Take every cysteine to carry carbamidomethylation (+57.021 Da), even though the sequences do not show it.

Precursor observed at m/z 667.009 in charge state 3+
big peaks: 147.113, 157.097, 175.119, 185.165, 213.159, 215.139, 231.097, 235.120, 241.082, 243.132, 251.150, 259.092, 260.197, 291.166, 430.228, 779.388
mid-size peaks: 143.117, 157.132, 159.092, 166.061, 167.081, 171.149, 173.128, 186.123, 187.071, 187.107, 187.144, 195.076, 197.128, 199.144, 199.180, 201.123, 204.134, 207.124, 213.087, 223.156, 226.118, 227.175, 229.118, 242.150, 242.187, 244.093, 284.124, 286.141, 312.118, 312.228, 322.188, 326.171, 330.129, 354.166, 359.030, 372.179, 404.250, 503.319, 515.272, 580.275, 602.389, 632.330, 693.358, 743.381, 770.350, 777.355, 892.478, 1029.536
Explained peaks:
| m/z | ion |
|---|---|
| 147.113 | y1 +K |
| 260.197 | y2 +L |
| 632.330 | y5 +ENE |
| 779.388 | y6 +F |
| 892.478 | y7 +L |
| 1029.536 | y8 +H |
| 515.272 | y8(2+) |
| 157.097 | b2 +GV |
| 286.141 | b3 +E |
| 242.187 | y2-18 |
| 312.118 | int EEA-18 |
| 322.188 | int ALH |
| 330.129 | int EEA |
| 354.166 | int EEI-18 |
| 372.179 | int EEI |
Likeliest peptide: GVEEIEEALHLFENELK
How sure: probable, 90%
Other candidates: -
Modifications: none; Chemical formula: C89H139N21O31; Calculated monoisotopic mass: 1997.9946 Da; Bond coverage: 8 of 16; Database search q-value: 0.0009; Measured neutral mass: 1998.005 Da

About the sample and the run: Digest: trypsin. The spectra were recorded with HCD fragmentation.